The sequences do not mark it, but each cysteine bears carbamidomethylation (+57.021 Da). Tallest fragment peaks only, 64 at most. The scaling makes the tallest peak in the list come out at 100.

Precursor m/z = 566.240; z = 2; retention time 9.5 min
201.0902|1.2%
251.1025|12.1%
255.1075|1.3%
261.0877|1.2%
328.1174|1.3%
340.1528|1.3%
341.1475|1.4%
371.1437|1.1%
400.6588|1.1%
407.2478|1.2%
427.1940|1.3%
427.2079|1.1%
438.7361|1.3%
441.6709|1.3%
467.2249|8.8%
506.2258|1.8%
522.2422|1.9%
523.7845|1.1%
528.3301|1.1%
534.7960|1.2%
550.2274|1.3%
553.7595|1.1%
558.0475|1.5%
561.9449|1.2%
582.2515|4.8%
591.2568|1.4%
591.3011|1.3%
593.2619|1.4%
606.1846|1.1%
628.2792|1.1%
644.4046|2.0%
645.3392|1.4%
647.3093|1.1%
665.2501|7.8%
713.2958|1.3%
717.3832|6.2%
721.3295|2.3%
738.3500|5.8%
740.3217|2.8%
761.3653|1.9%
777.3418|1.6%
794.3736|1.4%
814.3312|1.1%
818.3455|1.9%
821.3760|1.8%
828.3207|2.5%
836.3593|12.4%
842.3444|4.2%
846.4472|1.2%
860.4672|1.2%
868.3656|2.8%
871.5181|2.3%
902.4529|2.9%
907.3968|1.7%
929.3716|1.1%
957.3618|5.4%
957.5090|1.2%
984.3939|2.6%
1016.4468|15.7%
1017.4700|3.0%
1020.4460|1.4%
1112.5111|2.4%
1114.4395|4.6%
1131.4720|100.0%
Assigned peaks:
1131.4720 → p
1016.4468 → y7
836.3593 → y6-NH3
251.1025 → a2
467.2249 → y3
665.2501 → b5
738.3500 → y5
957.3618 → b7
582.2515 → y4
828.3207 → b6
721.3295 → y5-NH3
427.1940 → y6^2+
550.2274 → b4
261.0877 → b2-H2O
Sequence: DYDRDYER
Conf.: very high, 99%
Chemical formula: C47H66N14O19 | Calculated monoisotopic mass: 1130.4629 Da | Share of listed intensity explained: 67% | Backbone bonds with an ion: 7 of 7 | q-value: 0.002 | From protein: Tight junction protein 2 (Tjp2, Q9Z0U1) | Location: 217-224 | Measured neutral mass: 1130.465 Da | Residues the ladder does not order: none

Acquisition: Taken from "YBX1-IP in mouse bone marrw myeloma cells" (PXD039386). The sample originates from Mus musculus. The proteins were cleaved with trypsin. Note that the data were acquired on Q Exactive HF with CID fragmentation.